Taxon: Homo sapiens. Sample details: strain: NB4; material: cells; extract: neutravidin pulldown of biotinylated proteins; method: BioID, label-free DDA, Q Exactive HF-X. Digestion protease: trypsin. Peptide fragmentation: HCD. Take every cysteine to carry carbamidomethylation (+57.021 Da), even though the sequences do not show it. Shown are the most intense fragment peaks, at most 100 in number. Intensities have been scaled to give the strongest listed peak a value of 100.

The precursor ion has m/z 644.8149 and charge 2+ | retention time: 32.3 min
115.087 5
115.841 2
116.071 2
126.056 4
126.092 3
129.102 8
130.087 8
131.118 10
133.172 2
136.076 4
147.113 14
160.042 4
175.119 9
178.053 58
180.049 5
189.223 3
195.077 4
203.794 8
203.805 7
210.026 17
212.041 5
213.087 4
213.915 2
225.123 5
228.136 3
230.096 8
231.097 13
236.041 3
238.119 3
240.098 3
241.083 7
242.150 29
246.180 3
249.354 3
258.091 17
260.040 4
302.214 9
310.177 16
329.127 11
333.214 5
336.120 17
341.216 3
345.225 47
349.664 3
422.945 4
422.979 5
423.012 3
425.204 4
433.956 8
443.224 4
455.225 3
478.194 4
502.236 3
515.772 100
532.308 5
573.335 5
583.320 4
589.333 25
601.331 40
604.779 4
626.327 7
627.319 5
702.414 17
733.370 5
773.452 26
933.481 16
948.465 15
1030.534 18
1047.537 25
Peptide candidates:
  EEPCALGAQSVK (confidence 99%)
Modified residues: only the fixed ones; Molecular formula: C53H89N15O20S; Theoretical neutral mass: 1287.6129 Da; Cleavages seen: 9 of 11; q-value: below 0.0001; Measured neutral mass: 1287.615 Da; Stretches of unproven order: A8-Q9
Explained peaks:
y1-H2O: 129.102
y1-NH3: 130.087
y1: 147.113
a2: 231.097
b2-H2O: 241.083
int(ALG): 242.150
y2: 246.180
int(PCA): 329.127
y3: 333.214
y10++: 515.772
y5: 532.308
y6: 589.333
y7: 702.414
y8: 773.452
y9: 933.481
y10: 1030.534